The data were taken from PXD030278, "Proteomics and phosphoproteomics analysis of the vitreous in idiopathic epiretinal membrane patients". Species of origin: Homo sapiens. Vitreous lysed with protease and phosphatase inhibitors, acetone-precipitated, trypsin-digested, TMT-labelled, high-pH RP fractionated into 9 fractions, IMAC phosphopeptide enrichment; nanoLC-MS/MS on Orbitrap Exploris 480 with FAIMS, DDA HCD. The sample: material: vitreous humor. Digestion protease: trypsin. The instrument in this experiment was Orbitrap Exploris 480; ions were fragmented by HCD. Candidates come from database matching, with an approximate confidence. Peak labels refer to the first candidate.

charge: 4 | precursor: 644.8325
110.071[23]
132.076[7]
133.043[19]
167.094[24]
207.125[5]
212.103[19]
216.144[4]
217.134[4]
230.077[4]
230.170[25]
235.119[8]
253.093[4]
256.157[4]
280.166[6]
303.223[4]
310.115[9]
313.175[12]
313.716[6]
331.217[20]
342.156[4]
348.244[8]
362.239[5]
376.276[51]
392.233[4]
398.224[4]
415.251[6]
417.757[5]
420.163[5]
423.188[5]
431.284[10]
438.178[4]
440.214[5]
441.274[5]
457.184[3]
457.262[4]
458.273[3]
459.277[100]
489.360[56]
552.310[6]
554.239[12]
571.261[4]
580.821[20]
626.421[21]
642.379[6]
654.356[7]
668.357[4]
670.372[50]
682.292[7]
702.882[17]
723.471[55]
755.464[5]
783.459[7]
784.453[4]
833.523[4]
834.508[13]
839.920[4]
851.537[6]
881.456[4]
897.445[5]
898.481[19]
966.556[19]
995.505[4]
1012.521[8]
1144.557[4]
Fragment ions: 376.276 [y1 +K[TMT6plex]] | 489.360 [y2 +L] | 626.421 [y3 +H] | 313.716 [y3 2+] | 723.471 [y4 +P] | 362.239 [y4 2+] | 851.537 [y5 +Q] | 966.556 [y6 +D] | 580.821 [y7 2+ +H[Carbamidomethyl]] | 654.356 [y8 2+ +F] | 702.882 [y9 2+ +P] | 839.920 [y11 2+ +NC[Carbamidomethyl]] | 331.217 [b1 +[TMT6plex]-T] | 459.277 [b2 +Q] | 670.372 [b4 +PN] | 783.459 [b5 +L] | 898.481 [b6 +D] | 1012.521 [b7 +N] | 834.508 [y5-NH3] | 417.757 [y5-NH3 2+] | 881.456 [b6-NH3] | 995.505 [b7-NH3] | 303.223 [a1] | 431.284 [a2] | 642.379 [a4] | 755.464 [a5] | 207.125 [int(PH-CO)] | 212.103 [int(PN)] | 230.077 [int(DN)] | 235.119 [int(PH)] | 310.115 [int(H[Carbamidomethyl]D)] | 342.156 [int(FH[Carbamidomethyl])] | 440.214 [int(PNLD)] | 457.184 [int(FH[Carbamidomethyl]D)] | 554.239 [int(PFH[Carbamidomethyl]D)] | 682.292 [int(PFH[Carbamidomethyl]DQ)] | 110.071 [immonium H] | 133.043 [immonium C(cam)] | 230.170 [tag ion]
Matches:
1. [TMT6plex]-TQPNLDNC[Carbamidomethyl]PFH[Carbamidomethyl]DQPHLK[TMT6plex] | 0.75
2. something unlisted | 0.25
Neutral mass: 2575.301 Da